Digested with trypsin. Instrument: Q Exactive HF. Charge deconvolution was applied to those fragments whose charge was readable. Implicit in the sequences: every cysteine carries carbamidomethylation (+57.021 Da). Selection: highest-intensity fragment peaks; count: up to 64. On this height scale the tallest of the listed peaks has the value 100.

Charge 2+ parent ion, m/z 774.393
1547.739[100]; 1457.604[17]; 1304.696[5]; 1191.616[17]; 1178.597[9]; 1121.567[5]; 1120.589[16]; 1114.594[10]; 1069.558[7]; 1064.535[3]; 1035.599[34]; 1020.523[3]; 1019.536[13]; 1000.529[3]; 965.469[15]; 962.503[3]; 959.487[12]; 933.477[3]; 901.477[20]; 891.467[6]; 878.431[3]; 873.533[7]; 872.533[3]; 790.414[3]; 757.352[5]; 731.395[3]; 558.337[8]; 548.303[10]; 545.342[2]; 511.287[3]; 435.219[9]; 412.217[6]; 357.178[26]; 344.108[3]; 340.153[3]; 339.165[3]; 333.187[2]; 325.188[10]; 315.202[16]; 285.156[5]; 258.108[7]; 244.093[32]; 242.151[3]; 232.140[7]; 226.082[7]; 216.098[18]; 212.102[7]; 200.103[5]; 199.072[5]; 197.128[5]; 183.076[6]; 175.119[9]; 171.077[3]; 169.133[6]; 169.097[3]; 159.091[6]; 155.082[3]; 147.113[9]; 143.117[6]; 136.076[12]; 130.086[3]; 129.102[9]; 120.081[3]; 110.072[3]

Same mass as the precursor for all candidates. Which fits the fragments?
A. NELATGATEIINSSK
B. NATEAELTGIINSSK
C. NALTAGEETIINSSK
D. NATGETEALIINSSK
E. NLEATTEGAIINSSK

Answer: A

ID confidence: 90%
Peak labels: 129.102 y1-H2O; 130.086 y1-NH3; 147.113 y1; 216.098 a2; 226.082 b2-H2O; 244.093 b2; 339.165 b3-H2O; 340.153 b3-NH3; 357.178 b3; 435.219 y4; 548.303 y5; 891.467 y8; 962.503 y9; 1019.536 y10; 1120.589 y11; 1191.616 y12; 1304.696 y13